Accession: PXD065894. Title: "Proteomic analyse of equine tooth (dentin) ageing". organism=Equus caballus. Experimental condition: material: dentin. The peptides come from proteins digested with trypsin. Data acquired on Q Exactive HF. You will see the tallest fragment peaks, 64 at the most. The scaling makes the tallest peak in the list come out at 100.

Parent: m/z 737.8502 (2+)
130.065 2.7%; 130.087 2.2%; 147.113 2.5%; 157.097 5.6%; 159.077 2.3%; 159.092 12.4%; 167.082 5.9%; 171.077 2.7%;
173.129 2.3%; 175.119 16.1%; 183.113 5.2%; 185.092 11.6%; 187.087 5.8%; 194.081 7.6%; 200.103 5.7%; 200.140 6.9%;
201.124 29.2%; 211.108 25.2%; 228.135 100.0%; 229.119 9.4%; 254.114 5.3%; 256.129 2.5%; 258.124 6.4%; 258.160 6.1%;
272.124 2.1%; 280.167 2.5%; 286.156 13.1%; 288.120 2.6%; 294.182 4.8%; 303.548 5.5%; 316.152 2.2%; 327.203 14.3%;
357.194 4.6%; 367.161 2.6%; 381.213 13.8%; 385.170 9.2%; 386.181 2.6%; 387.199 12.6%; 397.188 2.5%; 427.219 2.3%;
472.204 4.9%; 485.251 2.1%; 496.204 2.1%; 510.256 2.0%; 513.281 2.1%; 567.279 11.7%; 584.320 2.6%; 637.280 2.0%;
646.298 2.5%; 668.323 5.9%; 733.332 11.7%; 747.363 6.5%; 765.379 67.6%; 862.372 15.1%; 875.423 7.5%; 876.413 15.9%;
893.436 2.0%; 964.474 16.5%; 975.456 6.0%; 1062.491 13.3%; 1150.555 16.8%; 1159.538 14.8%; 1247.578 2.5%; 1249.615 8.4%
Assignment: N[+0.9840]LSPSLESC[+57.0215]VPDR
Confidence: about even
Measured neutral mass: 1473.686 Da
Identified fragments:
| m/z | ion |
|---|---|
| 175.119 | y1 |
| 201.124 | a2 |
| 211.108 | b2-H2O |
| 229.119 | b2 |
| 254.114 | internal SPS-H2O |
| 272.124 | internal SPS |
| 316.152 | b3 |
| 387.199 | y3 |
| 427.219 | internal PSLE |
| 646.298 | y5 |
| 733.332 | y6 |
| 862.372 | y7 |
| 975.456 | y8 |
| 1062.491 | y9 |
| 1159.538 | y10 |